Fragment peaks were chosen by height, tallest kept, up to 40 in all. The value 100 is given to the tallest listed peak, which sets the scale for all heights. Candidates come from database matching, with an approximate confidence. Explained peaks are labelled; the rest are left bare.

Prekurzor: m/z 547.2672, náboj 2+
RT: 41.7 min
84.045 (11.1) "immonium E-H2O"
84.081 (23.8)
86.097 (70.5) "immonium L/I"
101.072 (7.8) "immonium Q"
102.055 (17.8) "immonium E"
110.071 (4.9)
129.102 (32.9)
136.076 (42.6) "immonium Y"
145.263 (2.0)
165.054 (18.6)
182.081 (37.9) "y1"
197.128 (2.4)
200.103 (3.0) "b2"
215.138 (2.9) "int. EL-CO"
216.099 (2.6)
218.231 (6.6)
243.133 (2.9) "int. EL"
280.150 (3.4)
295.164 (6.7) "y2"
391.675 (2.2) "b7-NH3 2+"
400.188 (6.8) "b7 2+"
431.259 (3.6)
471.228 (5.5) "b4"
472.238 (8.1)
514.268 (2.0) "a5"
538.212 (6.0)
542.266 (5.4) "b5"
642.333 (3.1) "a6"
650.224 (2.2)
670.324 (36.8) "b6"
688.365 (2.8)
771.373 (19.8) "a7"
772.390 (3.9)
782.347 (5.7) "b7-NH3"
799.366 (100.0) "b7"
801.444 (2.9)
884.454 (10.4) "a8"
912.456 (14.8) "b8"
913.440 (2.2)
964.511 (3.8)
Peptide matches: {"AQRDAQELY": "very strong, 99%"}
Mods: none
Monoisotopic mass: 1092.5200 Da
Mass error: -0.1 ppm
Intensity explained: 76%
Bond coverage: 6 of 8
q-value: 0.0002
Neutral mass: 1092.520 Da
Stretches of unproven order: A1-Q2, R3-D4

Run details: Sample from Homo sapiens. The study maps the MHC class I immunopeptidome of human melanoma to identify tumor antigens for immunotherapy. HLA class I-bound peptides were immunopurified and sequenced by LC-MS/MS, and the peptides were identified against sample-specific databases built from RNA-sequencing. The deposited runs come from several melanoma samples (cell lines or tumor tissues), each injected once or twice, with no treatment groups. Experimental condition: extract: MHC class I immunoprecipitated peptides. The experiment did not involve protease digestion of the sample. Mass spectrometer: orbitrap.